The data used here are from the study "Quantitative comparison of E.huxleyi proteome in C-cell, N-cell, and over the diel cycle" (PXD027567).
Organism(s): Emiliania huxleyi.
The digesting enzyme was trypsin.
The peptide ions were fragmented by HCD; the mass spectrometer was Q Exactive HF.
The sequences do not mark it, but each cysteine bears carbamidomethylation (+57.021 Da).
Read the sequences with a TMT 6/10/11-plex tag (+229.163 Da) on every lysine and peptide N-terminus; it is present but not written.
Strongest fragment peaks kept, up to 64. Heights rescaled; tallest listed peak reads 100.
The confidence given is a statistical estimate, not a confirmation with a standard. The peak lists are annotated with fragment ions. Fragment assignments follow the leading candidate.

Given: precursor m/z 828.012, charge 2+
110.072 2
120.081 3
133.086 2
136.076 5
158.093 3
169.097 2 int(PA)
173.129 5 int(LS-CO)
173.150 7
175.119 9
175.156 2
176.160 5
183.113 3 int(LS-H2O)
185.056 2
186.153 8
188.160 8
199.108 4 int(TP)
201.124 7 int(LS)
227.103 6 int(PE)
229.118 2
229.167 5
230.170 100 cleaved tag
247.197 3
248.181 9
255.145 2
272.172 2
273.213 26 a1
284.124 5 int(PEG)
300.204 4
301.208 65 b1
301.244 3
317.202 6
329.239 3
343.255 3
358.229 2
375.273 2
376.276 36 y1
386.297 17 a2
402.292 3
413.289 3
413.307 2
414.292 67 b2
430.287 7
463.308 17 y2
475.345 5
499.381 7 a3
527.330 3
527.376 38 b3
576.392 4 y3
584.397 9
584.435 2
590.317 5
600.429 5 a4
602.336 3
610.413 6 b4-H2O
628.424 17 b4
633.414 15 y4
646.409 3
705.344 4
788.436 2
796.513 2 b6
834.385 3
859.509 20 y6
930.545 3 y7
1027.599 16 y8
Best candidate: ALLTPAPEGLSK (0.99)
Molecular formula: C70[13C]8H133N15[15N]2O21
Matched intensity: 76%
Cleavages seen: 10 of 11
Observed mass: 1654.009 Da
Residues the ladder does not order: P7-E8